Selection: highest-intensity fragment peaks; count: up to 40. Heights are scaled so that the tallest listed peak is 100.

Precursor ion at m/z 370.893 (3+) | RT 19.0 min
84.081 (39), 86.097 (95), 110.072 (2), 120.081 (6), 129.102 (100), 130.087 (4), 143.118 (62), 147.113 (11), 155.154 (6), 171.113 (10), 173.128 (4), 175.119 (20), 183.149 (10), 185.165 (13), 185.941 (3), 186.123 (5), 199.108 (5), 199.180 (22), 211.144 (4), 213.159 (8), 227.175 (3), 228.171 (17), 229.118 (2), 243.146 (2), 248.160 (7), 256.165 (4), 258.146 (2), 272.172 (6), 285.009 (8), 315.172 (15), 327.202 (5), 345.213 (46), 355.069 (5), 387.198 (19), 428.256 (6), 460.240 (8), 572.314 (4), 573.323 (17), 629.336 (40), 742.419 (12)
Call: [+57.0215]-VVLIGGKPDR
ID confidence: 65%
Also possible: none in contention
Neutral mass: 1109.657 Da
Explained peaks: 84.08 = imm. K-NH3; 86.10 = imm. L/I; 129.10 = a1; 143.12 = int(IG-CO); 171.11 = int(IG); 175.12 = y1; 185.17 = int(VL-CO); 186.12 = int(GK); 199.18 = int(LI-CO); 213.16 = int(VL); 227.18 = int(LI); 228.17 = a2; 243.15 = int(GGK); 256.17 = b2; 315.17 = y6++; 387.20 = y3; 428.26 = y8++; 572.31 = y5; 629.34 = y6; 742.42 = y7

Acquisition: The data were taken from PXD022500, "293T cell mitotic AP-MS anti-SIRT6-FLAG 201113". Organism(s): Homo sapiens. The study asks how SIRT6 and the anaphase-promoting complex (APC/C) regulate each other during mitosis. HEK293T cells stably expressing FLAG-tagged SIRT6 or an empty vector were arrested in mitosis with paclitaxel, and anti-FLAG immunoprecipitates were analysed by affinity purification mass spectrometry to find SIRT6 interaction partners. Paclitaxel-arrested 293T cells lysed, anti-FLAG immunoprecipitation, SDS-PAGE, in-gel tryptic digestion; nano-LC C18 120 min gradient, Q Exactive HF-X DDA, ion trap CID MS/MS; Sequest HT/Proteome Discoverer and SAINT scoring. Recorded for this sample: strain: HEK293T; material: cells; treatment: paclitaxel (mitotic arrest); time: mitosis; medium: DMEM with 10% fetal bovine serum; extract: anti-FLAG immunoprecipitation, in-gel digest. Protein digestion was performed with trypsin. Peptides were fragmented with HCD.